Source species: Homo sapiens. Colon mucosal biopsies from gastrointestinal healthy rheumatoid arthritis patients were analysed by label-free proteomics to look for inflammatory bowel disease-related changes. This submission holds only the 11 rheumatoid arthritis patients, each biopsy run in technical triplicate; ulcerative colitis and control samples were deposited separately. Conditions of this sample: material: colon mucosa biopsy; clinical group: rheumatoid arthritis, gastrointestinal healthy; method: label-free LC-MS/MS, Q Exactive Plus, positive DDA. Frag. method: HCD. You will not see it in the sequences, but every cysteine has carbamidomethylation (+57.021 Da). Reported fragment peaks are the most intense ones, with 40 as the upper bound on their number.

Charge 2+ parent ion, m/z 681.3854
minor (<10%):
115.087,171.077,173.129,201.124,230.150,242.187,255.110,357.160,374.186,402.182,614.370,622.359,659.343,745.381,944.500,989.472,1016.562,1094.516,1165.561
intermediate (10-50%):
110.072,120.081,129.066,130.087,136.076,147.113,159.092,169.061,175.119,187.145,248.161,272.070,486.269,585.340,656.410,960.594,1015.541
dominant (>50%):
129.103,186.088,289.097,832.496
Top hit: QCIKPLFGAVTK, secure, 99%
PTMs: only the fixed ones
Intensity explained: 64%
Protein's organism: Homo sapiens
Assigned peaks:
129.103 y1-H2O
832.496 y8
289.097 b2
248.161 y2
147.113 y1
960.594 y9
486.269 int PLFGA
130.087 y1-NH3
585.340 int PLFGAV
1015.541 b9
120.081 F immonium
272.070 b2-NH3
129.066 int GA
402.182 b3
622.359 y6
374.186 a3
230.150 y2-H2O
201.124 int VT
242.187 int IK
173.129 int VT-CO
944.500 b8